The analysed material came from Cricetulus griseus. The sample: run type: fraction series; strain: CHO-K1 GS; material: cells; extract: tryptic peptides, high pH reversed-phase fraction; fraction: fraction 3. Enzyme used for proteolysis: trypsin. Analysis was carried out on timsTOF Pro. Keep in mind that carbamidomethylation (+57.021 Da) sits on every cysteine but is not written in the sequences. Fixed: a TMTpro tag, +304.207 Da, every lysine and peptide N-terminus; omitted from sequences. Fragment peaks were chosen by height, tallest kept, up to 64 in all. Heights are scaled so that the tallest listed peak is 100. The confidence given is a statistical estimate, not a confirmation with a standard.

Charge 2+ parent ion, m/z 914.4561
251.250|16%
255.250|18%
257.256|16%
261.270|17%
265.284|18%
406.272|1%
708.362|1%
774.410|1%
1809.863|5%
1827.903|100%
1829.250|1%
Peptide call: TNGMCSVCYK
Posterior probability: 60%
Alternatives: none
Observed mass: 1826.898 Da
Ion assignments:
ion	m/z
prec	1827.903
y3	774.410
b4	708.362